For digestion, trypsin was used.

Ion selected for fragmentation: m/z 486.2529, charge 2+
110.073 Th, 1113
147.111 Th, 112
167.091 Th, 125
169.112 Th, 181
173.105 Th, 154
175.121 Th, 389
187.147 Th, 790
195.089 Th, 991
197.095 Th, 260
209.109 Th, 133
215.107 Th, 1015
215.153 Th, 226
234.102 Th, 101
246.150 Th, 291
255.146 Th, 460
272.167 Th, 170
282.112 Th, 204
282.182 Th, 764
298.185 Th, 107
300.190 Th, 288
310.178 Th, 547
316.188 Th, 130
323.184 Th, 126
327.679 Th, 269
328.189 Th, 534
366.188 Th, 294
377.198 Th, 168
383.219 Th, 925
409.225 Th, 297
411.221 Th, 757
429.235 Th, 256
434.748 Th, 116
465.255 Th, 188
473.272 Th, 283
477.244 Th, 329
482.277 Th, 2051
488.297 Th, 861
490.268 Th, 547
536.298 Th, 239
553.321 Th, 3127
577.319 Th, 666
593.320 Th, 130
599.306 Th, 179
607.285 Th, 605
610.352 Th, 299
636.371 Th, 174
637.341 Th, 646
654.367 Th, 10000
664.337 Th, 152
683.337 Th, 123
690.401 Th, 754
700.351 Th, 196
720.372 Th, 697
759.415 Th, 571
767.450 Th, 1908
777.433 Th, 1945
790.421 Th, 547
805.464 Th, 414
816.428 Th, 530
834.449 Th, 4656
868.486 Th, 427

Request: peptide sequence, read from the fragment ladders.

At charge 2+, a precursor m/z of 486.2529 gives a neutral mass of 970.491 Da.

y series from the C-terminal end, starting value H2O + H+ (19.018):
y1 175.121: +156.103 = R
y2 272.167: +97.046 = P
y? 577.319: +305.152 = a gap (residues unknown)
y? 690.401: +113.082 = L/I
y? 777.433: +87.032 = S
y? 834.449: +57.016 = G
MH+ exceeds the last y ion by 137.05, corresponding to H

From a start of one proton (1.007), the b ions read from the N-terminal end:
b2 195.089: +194.082 = a mass that would fit G + H
b? 599.306: +404.217 = a gap (residues unknown)
b? 700.351: +101.045 = T
Gap between the last b ion and the whole peptide (MH+, less water): 253.14 = a mass that would fit P + R

From b 599.306, y 577.319 and the neutral mass: 204.12 = a gap (residues unknown)

Partial sequence: HGSL<204.12>TPR. L = Leu or Ile.

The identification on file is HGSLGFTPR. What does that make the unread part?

The gap of 204.12 is GF, calculated 204.090.
Its calculated mass is 970.498 Da, and the precursor gives 970.491.

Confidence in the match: 99%
Annotated peaks:
175.121 → y(1)
272.167 → y(2)
577.319 → y(5)
690.401 → y(6)
777.433 → y(7)
834.449 → y(8)
195.089 → b(2)
599.306 → b(6)
700.351 → b(7)
255.146 → y(2)-NH3
759.415 → y(7)-H2O
816.428 → y(8)-H2O
409.225 → y(8)-NH3 2+
377.198 → b(4)-H2O
167.091 → a(2)
477.244 → p-H2O 2+
110.073 → H immonium